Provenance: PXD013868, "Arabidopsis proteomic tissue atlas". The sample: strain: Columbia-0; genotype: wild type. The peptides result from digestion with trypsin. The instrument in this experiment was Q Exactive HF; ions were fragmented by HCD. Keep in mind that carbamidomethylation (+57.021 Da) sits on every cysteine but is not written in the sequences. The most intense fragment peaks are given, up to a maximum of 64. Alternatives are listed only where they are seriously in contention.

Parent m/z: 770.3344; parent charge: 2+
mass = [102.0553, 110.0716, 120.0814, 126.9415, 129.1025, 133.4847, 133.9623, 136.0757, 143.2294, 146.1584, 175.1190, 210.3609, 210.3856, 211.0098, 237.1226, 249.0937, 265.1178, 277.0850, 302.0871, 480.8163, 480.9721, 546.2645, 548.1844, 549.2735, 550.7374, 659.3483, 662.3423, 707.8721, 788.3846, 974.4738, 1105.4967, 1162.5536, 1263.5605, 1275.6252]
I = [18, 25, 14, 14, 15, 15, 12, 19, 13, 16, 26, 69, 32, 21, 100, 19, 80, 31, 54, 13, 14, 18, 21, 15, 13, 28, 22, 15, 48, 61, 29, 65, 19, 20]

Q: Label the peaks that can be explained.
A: y_1 at 175.1190, y_4 at 546.2645, y_5 at 659.3483, y_6 at 788.3846, y_7 at 974.4738, y_8 at 1105.4967, y_10 at 1263.5605, b_2 at 277.0850, b_5-H2O at 548.1844, a_2 at 249.0937, immonium E at 102.0553

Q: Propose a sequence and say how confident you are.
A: M(ox)EGTMWELQQDR (firm, 99%)

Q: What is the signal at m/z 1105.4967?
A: For m/z 1105.4967, the assignment is y_8: the last 8 residues (MWELQQDR), charge 1+.